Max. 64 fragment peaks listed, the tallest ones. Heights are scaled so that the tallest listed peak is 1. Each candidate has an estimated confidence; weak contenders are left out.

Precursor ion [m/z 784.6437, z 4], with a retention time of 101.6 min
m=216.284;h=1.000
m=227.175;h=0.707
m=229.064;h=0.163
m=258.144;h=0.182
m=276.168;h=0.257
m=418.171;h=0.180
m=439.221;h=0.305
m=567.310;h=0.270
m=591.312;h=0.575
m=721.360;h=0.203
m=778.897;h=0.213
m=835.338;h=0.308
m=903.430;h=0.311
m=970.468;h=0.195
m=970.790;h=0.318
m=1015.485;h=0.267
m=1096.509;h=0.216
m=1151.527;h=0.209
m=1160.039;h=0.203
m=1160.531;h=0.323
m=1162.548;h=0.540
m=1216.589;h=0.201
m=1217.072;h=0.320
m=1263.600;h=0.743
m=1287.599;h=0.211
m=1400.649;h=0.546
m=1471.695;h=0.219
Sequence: LISDFKLENFELSQAHTFFWDKYEK
Confidence: 90%
PTMs: none
Formula: C149H211N33O42
Calculated monoisotopic mass: 3134.5389 Da
Matched intensity: 56%
Bond coverage: 10 of 24
Observed mass: 3134.546 Da
Stretches of unproven order: S3-K6, E8-Q14, F19-D21, Y23-K25
Fragment ions:
m=216.284;h=1.000 [?]
m=227.175;h=0.707 [b2]
m=229.064;h=0.163 [?]
m=258.144;h=0.182 [y2-H2O]
m=276.168;h=0.257 [int FK]
m=418.171;h=0.180 [?]
m=439.221;h=0.305 [y3]
m=567.310;h=0.270 [y4]
m=591.312;h=0.575 [?]
m=721.360;h=0.203 [?]
m=778.897;h=0.213 [?]
m=835.338;h=0.308 [?]
m=903.430;h=0.311 [?]
m=970.468;h=0.195 [y23^3]
m=970.790;h=0.318 [?]
m=1015.485;h=0.267 [y7]
m=1096.509;h=0.216 [?]
m=1151.527;h=0.209 [y18-NH3^2]
m=1160.039;h=0.203 [y18^2]
m=1160.531;h=0.323 [y18^2 iso1]
m=1162.548;h=0.540 [y8]
m=1216.589;h=0.201 [y19^2]
m=1217.072;h=0.320 [?]
m=1263.600;h=0.743 [y9]
m=1287.599;h=0.211 [?]
m=1400.649;h=0.546 [y10]
m=1471.695;h=0.219 [y11]

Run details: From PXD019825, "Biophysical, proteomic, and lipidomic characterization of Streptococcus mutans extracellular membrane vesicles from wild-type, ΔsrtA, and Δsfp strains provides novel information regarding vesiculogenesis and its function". Species of origin: Streptococcus mutans serotype C. Recorded for this sample: material: cytoplasmic membrane; medium: Terleckyj defined medium; genotype: srtA deletion. The protease used was trypsin. Instrument for these spectra: Q Exactive HF.